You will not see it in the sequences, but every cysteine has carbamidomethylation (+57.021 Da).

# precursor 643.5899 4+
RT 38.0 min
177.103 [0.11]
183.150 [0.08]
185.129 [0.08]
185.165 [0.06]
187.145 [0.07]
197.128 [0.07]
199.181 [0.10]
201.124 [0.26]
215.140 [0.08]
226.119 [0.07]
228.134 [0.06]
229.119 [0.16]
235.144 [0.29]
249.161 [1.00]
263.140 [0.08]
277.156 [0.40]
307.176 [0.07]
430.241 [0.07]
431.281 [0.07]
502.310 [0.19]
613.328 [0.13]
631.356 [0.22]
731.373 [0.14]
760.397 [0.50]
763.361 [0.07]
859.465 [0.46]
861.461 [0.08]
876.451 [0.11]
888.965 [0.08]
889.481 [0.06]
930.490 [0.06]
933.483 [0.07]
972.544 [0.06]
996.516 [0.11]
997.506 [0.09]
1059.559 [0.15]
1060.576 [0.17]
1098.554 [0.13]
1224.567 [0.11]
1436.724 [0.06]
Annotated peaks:
- 431.281: y3 +QRK
- 502.310: y4 +A
- 631.356: y5 +E
- 760.397: y6 +E
- 859.465: y7 +V
- 430.241: y7^2
- 972.544: y8 +I
- 1059.559: y9 +S
- 888.965: y15^2
- 996.516: y17^2 +NT
- 1098.554: y19^2 +GF
- 277.156: b2 +IY
- 307.176: y5-H2O^2
- 930.490: y16-H2O^2
- 249.161: a2
- 201.124: SI internal
- 229.119: DI internal
- 235.144: YV-CO internal
- 263.140: YV internal
Suggested sequence: IYVGFNTFGRDIESIVEEAQRK
Chance of being right: 99%
Modified residues: none
Monoisotopic mass: 2570.3129 Da
Precursor error: +6.8 ppm
Matched intensity: 70%
Bond coverage: 11 of 21
Source protein: Cation efflux system protein CzcA (czcA, A0A0K2GDU9)
Taxon: Nitrospira moscoviensis
Neutral mass: 2570.330 Da

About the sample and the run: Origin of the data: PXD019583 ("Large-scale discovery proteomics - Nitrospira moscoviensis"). Organism(s): Nitrospira moscoviensis. Recorded for this sample: strain: M-1; genome: NZ_CP011801.1; material: cells; medium: NOB mineral salts medium with nitrite; setting: membrane bioreactor, steady state; extract: membrane protein fraction (DDM solubilised). Enzyme used for proteolysis: trypsin. Instrument = Q Exactive.